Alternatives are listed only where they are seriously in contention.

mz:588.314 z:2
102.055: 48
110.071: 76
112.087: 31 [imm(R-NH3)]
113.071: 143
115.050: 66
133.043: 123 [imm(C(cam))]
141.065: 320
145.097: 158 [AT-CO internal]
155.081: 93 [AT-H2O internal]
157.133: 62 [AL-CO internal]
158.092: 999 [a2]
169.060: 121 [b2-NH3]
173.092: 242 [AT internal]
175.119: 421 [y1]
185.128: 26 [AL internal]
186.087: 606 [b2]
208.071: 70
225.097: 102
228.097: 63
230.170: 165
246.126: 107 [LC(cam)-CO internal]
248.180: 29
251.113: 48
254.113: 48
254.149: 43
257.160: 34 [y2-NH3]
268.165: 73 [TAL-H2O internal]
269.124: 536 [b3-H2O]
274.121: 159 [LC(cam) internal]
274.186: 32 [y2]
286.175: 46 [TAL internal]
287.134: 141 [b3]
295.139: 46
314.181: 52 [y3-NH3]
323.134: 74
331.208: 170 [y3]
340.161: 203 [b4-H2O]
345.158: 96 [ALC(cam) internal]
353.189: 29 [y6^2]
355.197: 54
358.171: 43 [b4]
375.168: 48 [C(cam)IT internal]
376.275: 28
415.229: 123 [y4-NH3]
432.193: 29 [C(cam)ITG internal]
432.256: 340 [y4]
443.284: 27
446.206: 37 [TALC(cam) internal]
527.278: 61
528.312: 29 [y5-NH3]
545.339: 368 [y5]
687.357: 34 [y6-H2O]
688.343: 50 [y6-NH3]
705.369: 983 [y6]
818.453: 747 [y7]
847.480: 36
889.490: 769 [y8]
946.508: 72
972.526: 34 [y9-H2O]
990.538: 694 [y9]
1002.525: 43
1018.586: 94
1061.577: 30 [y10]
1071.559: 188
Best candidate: NATALC(cam)ITGVR
Match confidence: 0.99
Alternatives: none in contention
PTMs: carbamidomethylation on C6
Share of listed intensity explained: 82%
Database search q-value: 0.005
Species: Nematostella vectensis
Observed mass: 1174.613 Da
Order taken from the database: none

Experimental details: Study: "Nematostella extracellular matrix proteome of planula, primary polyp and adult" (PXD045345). organism=Nematostella vectensis. Digestion was done with trypsin. Measured on Q Exactive.